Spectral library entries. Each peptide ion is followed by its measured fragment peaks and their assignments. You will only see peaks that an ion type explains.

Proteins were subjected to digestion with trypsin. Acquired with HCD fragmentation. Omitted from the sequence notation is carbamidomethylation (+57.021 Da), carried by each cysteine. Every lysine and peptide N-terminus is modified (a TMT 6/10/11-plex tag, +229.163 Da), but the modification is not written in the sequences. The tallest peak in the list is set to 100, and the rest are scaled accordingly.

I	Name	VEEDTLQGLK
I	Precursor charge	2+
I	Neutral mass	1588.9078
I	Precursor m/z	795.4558
230.1688 | 100 "whole tag"
299.1686 | 2 "int(LQG)"
301.2417 | 29 "a1"
329.2366 | 23 "b1"
376.2734 | 41 "y1"
430.2830 | 7 "a2"
458.2783 | 21 "b2"
475.1621 | 2 "int(EEDT)"
489.3568 | 9 "y2"
546.3773 | 38 "y3"
559.3254 | 8 "a3"
587.3197 | 12 "b3"
656.4221 | 3 "y4-H2O"
657.4077 | 10 "y4-NH3"
674.4348 | 21 "y4"
702.3452 | 59 "b4"
775.3978 | 9 "a5"
785.3809 | 8 "b5-H2O"
786.4492 | 6 "parent-H2O++"
787.5176 | 13 "y5"
803.3918 | 36 "b5"
888.4786 | 10 "a6"
888.5623 | 24 "y6"
898.4639 | 6 "b6-H2O"
916.4749 | 22 "b6"
1003.5931 | 6 "y7"
1016.5383 | 6 "a7"
1026.5189 | 3 "b7-H2O"
1044.5325 | 22 "b7"
1084.5298 | 2 "b8-NH3"
1101.5542 | 20 "b8"
1132.6317 | 7 "y8"
1186.6399 | 6 "a9"
1214.6388 | 9 "b9"
1243.6626 | 3 "y9-H2O"
1261.6740 | 12 "y9"
$$$$
Certainty: high